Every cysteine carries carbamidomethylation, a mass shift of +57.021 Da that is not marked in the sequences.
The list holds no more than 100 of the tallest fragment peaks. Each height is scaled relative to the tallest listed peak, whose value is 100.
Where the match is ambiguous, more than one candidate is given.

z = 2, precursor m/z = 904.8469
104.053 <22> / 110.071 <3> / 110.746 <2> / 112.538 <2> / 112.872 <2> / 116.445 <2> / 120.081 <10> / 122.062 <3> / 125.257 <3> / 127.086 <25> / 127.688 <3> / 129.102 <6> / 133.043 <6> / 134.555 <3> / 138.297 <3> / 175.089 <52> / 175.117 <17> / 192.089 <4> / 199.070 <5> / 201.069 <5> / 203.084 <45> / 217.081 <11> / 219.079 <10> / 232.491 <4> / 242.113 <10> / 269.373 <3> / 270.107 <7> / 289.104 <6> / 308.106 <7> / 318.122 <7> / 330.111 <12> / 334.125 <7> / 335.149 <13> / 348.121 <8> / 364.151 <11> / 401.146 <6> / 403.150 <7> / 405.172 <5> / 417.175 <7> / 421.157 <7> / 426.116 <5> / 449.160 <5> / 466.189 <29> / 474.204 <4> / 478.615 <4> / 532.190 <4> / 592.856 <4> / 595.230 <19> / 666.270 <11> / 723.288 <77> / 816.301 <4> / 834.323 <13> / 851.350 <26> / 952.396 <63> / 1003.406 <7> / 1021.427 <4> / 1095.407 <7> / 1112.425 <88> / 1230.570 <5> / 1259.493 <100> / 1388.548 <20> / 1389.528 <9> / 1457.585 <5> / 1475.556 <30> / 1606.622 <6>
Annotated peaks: 104.05 [imm M] | 120.08 [imm F] | 133.04 [imm C(cam)] | 175.09 [a2] | 175.12 [y1] | 199.07 [internal-SE-H2O] | 201.07 [internal-MS-H2O] | 203.08 [b2] | 217.08 [internal-SE] | 219.08 [internal-MS] | 308.11 [internal-FC] | 318.12 [y2-NH3] | 330.11 [internal-MSE-H2O] | 334.13 [b3] | 335.15 [y2] | 348.12 [internal-MSE] | 364.15 [internal-SEF] | 403.15 [b4-H2O] | 417.18 [y7-H2O²⁺] | 421.16 [b4] | 449.16 [y3-NH3] | 466.19 [y3] | 532.19 [b5-H2O] | 595.23 [y4] | 666.27 [y5] | 723.29 [y6] | 834.32 [y7-NH3] | 851.35 [y7] | 952.40 [y8] | 1095.41 [y9-NH3] | 1112.43 [y9] | 1259.49 [y10] | 1388.55 [y11] | 1475.56 [y12] | 1606.62 [y13]
Match: AMMSEFCTQGAEMCR, 0.99
Modified residues: only the fixed ones
Calculated monoisotopic mass: 1807.6820 Da
Explained intensity: 83%
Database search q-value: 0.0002
Stretches of unproven order: A1-M2

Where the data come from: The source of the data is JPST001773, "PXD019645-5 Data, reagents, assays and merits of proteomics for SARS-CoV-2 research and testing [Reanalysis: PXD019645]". Cleavage enzyme: trypsin. Analysis was carried out on Orbitrap Fusion Lumos.